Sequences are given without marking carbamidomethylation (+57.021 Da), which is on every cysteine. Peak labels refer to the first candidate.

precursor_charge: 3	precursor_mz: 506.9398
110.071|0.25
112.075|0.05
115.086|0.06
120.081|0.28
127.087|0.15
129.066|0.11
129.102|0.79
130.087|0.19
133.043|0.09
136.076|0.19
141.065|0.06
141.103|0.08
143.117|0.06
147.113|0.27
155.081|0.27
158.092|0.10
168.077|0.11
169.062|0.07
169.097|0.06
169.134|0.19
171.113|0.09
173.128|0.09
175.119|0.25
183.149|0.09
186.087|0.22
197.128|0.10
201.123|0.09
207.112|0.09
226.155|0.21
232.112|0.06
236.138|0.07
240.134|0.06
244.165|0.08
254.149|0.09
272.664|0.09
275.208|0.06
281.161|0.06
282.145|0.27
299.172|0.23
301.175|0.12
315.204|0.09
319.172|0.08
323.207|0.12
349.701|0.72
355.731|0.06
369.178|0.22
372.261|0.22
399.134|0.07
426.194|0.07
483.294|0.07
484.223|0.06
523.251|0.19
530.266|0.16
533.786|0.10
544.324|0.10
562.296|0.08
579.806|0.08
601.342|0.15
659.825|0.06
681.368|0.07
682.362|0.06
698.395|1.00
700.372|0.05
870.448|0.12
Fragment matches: 175.119 y1, 319.172 y3, 544.324 y5, 272.664 y5(2+), 601.342 y6, 301.175 y6(2+), 698.395 y7, 349.701 y7(2+), 870.448 y9, 533.786 y11(2+), 562.296 y12(2+), 186.087 b2, 299.172 b3, 681.368 y7-NH3, 168.077 b2-H2O, 169.062 b2-NH3, 281.161 b3-H2O, 282.145 b3-NH3, 158.092 a2, 254.149 internal GPV, 369.178 internal PVGD, 523.251 internal PGPVGD
Shortlist:
1. QGLPGPVGDPGPKGSR, 99%
Modified residues: none
Elemental formula: C65H107N21O21
Matched intensity: 45%
Neutral mass: 1517.798 Da
Stretches of unproven order: Q1-G2, P6-V7, G8-D9, P12-K13, G14-S15

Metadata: The sample: run type: standard. Precursors were fragmented using HCD. Source: synthetic peptides.